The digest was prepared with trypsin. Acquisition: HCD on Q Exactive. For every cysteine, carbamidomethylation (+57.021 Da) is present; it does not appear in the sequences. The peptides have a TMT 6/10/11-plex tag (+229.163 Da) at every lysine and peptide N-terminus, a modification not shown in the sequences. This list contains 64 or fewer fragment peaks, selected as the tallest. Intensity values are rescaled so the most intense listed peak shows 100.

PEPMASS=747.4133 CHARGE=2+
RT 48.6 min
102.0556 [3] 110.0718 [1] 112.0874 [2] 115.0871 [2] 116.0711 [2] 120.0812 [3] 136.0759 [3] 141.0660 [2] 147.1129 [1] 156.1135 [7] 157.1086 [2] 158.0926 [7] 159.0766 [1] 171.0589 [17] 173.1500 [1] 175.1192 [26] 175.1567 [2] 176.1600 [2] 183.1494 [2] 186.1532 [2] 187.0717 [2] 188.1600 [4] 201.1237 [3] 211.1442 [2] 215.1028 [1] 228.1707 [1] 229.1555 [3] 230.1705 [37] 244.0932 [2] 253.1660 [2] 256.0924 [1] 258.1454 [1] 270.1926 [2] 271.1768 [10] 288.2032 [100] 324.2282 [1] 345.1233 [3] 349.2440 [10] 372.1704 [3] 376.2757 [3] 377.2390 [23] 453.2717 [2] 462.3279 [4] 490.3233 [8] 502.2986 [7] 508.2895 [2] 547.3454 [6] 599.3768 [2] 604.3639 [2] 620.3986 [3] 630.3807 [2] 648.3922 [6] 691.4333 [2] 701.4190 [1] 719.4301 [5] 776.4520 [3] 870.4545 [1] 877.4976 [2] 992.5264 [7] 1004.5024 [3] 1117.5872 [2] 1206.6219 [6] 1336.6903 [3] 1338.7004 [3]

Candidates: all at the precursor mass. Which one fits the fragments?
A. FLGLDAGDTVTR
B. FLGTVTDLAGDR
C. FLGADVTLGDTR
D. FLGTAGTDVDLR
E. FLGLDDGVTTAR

FLGTAGTDVDLR, labeled D. Ion types: b and y; matched: 6 for A, 7 for B, 6 for C, 14 for D and 6 for E.

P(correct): 99%
Assigned peaks: 288.2032 (y2), 230.1705 (tag ion), 175.1192 (y1), 377.2390 (b1), 349.2440 (a1), 271.1768 (y2-NH3), 490.3233 (b2), 992.5264 (b8), 502.2986 (y4), 158.0926 (y1-NH3), 648.3922 (b4), 547.3454 (b3), 1206.6219 (b10), 719.4301 (b5), 462.3279 (a2), 1004.5024 (y10), 620.3986 (a4), 776.4520 (b6), 120.0812 (immonium F), 141.0660 (int GT-H2O), 112.0874 (immonium R-NH3), 157.1086 (y1-H2O), 630.3807 (b4-H2O), 270.1926 (y2-H2O), 1117.5872 (y11), 691.4333 (a5), 877.4976 (b7), 159.0766 (int GT), 701.4190 (b5-H2O), 215.1028 (int DV)